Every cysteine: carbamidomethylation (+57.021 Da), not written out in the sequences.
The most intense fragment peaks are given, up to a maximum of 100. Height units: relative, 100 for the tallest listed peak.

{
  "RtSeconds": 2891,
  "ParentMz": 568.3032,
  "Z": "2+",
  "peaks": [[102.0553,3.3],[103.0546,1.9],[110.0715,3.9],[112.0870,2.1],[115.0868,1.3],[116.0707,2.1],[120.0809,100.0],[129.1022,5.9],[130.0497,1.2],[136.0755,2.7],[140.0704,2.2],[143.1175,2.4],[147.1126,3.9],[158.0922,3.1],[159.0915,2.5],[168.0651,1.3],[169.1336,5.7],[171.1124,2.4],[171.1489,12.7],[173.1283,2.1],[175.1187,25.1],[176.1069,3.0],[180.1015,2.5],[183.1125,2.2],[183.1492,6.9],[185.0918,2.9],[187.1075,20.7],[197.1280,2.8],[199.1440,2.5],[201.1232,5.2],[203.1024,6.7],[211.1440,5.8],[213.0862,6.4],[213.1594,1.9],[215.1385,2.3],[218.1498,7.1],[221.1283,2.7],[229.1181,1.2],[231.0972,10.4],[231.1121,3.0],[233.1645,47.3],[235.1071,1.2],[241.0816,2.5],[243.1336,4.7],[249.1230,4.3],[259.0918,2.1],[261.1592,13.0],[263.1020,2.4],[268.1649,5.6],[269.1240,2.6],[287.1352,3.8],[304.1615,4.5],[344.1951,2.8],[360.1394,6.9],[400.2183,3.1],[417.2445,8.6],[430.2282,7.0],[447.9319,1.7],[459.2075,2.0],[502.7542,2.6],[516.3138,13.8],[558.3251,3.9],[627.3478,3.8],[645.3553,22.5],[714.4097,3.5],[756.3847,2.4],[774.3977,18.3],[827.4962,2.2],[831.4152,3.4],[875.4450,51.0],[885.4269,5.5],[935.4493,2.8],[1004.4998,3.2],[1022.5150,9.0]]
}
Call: LFTEEVLER
ID confidence: 99%
Chemical formula: C51H82N12O17; Error: -0.2 ppm
Ion assignments:
ion	m/z
imm E	102.0553
imm R-17	112.0870
imm F	120.0809
y1-17	158.0922
y1	175.1187
int. EV-28	201.1232
int. TE-28	203.1024
int. TE-18	213.0862
int. VL	213.1594
int. LE-28	215.1385
int. FT-28	221.1283
int. EV	229.1181
int. TE	231.0972
int. FT-18	231.1121
a2	233.1645
int. EE-18	241.0816
int. LE	243.1336
int. FT	249.1230
int. EE	259.0918
b2	261.1592
y2-17	287.1352
y2	304.1615
b3-18	344.1951
int. TEE	360.1394
y3-17	400.2183
y3	417.2445
int. TEEV	459.2075
y8-18^2	502.7542
y4	516.3138
y5-18	627.3478
y5	645.3553
y6-18	756.3847
y6	774.3977
y7	875.4450
y8-18	1004.4998
y8	1022.5150

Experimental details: The sample was prepared from Synechococcus elongatus PCC 7942 = FACHB-805. Sample conditions: strain: PCC 7942; material: isolated thylakoid membranes; genotype: wild type; medium: BG11; treatment: growth light (40 µmol photons m-2 s-1); time: 14 days. Protease: trypsin. Spectra from Q Exactive.